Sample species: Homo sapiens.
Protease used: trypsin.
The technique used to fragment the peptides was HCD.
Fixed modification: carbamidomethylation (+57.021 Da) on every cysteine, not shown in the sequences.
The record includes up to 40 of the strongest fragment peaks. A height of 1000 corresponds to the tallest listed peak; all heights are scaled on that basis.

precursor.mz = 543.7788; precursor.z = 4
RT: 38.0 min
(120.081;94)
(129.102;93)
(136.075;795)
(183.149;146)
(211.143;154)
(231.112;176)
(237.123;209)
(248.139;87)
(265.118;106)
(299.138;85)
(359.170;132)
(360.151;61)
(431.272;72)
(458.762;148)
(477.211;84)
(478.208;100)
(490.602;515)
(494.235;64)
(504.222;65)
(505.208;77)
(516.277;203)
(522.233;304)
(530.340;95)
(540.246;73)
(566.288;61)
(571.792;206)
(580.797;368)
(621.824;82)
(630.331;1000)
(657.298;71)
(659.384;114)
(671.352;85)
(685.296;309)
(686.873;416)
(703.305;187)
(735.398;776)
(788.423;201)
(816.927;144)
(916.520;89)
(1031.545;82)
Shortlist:
#1 QFTYYPLVEDKEEVQRK: secure, 99%
Formula: C99H150N24O31
Monoisotopic mass: 2171.0899 Da
Matched intensity: 89%
Bonds covered: 11 of 16
From protein: Nuclear factor NF-kappa-B p100 subunit (NFKB2, Q00653)
Measured neutral mass: 2171.086 Da
Peak annotations:
| m/z | ion |
|---|---|
| 431.272 | y3 |
| 530.340 | y4 |
| 659.384 | y5 |
| 788.423 | y6 |
| 916.520 | y7 |
| 458.762 | y7^2+ |
| 1031.545 | y8 |
| 516.277 | y8^2+ |
| 580.797 | y9^2+ |
| 630.331 | y10^2+ |
| 686.873 | y11^2+ |
| 735.398 | y12^2+ |
| 490.602 | y12^3+ |
| 816.927 | y13^2+ |
| 540.246 | b4 |
| 703.305 | b5 |
| 129.102 | y1-H2O |
| 571.792 | y9-H2O^2+ |
| 621.824 | y10-NH3^2+ |
| 359.170 | b3-H2O |
| 360.151 | b3-NH3 |
| 522.233 | b4-H2O |
| 685.296 | b5-H2O |
| 248.139 | a2 |
| 183.149 | PL-CO internal |
| 211.143 | PL internal |
| 237.123 | TY-CO internal |
| 265.118 | TY internal |
| 120.081 | Imm-F |
| 136.075 | Imm-Y |